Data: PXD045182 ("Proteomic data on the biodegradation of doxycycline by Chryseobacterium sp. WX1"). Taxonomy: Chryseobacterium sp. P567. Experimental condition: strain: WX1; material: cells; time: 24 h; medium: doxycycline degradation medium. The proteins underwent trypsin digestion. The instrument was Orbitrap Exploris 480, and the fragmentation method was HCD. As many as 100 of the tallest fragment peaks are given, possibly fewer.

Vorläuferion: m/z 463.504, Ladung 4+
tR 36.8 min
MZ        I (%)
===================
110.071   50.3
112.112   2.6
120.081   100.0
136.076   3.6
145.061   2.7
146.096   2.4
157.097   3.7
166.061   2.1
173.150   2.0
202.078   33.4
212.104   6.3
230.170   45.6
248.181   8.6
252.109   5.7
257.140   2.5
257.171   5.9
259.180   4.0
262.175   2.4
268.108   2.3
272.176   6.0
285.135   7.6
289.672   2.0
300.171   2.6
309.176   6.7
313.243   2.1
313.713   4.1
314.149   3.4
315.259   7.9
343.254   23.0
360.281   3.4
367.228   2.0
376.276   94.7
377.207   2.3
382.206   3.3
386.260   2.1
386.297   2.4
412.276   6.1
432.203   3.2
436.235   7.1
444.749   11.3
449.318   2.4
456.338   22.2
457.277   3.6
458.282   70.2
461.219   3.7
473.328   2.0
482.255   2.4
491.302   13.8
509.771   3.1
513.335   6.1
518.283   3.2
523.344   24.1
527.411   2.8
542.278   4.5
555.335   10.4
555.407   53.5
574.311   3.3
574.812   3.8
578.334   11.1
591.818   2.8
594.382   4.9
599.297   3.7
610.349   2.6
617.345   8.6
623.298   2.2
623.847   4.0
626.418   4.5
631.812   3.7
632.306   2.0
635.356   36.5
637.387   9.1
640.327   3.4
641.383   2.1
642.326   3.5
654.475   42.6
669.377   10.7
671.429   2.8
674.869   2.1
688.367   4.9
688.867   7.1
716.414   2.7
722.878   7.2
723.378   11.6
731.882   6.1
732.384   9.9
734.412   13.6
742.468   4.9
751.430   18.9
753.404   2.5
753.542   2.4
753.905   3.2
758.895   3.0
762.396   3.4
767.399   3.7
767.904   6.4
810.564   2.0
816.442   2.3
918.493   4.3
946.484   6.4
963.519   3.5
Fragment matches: 376.276: y1 | 523.344: y2 | 262.175: y2²⁺ | 637.387: y3 | 751.430: y4 | 444.749: y5²⁺ | 518.283: y6²⁺ | 591.818: y7²⁺ | 343.254: b1 | 458.282: b2 | 555.335: b3 | 669.377: b4 | 816.442: b5 | 963.519: b6 | 436.235: y5-NH3²⁺ | 509.771: y6-NH3²⁺ | 640.327: y8-NH3²⁺ | 946.484: b6-NH3 | 542.278: b7-NH3²⁺ | 599.297: b8-NH3²⁺ | 315.259: a1 | 641.383: a4 | 212.104: internal PN | 252.109: internal HN | 257.140: internal FH-CO | 285.135: internal FH | 432.203: internal FFH | 110.071: immonium H | 120.081: immonium F | 230.170: intact tag
Sequence: (tmt)-LDPNFFHNNFK(tmt) [99%]
Intensity explained: 54%
Cleavages seen: 10 of 10
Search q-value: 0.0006
From protein: TlpA family protein disulfide reductase (EU348_21990, A0A411DTH9)
Measured neutral mass: 1849.987 Da
Stretches of unproven order: none